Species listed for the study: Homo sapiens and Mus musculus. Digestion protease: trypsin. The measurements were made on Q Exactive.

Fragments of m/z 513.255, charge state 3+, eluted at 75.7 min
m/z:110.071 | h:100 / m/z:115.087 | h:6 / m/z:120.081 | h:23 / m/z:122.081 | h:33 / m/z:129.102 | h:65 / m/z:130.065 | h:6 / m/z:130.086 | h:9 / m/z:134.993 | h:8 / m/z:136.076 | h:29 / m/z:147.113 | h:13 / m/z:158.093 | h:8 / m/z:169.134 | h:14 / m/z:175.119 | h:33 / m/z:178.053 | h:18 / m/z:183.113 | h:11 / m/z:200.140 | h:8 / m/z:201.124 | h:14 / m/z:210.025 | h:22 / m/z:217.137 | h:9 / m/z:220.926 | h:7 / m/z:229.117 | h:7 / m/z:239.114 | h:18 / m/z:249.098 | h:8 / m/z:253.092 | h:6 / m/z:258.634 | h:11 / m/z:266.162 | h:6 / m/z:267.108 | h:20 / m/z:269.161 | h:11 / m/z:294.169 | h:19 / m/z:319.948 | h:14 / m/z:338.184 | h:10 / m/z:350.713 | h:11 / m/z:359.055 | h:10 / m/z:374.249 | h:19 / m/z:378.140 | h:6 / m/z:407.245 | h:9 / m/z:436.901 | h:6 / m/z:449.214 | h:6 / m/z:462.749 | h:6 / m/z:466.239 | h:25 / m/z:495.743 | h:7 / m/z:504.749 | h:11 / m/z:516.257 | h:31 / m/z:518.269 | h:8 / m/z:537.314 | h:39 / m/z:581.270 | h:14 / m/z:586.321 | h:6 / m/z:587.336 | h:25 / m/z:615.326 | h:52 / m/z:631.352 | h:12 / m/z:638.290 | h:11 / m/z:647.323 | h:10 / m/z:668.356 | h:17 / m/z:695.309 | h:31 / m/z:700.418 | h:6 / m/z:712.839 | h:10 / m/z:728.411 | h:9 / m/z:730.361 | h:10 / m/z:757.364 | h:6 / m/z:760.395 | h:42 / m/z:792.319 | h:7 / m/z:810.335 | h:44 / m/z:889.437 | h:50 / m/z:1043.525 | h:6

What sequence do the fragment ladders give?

At charge 3+, a precursor m/z of 513.255 gives a neutral mass of 1536.743 Da.

With water plus a proton (19.018) as the starting point, the y ladder from the C-terminus reads:
y1 175.119: +156.101 = R
y2 338.184: +163.065 = Y
y3 466.239: +128.055 = Q
y4 581.270: +115.031 = D
y5 638.290: +57.020 = G
y6 695.309: +57.019 = G
y7 810.335: +115.026 = D
Subtracting the last y ion from MH+: 727.42 = residues left unassigned

b series read N-terminus first; origin at a proton (1.007):
b? 516.257: +515.250 = residues left unassigned
b? 615.326: +99.069 = V
b? 728.411: +113.085 = L/I

Together the steps give [gap 515.250]VLDGGDQYR, with each open stretch written as its mass. Each L may be isoleucine.

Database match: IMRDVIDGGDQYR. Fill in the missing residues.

- IMRD: calculated 515.253, observed 515.250
The peptide's calculated mass is 1536.735 Da.

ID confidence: 99%
Peak assignments:
- Imm-Y, 136.076
- y1-NH3, 158.093
- y1, 175.119
- b3++, 201.124
- a2, 217.137
- b4++, 258.634
- y2, 338.184
- y3-NH3, 449.214
- y3, 466.239
- b4, 516.257
- y4, 581.270
- a5, 587.336
- b5, 615.326
- y5, 638.290
- y11++, 647.323
- y6, 695.309
- a6, 700.418
- y12++, 712.839
- b6, 728.411
- y7-H2O, 792.319
- y7, 810.335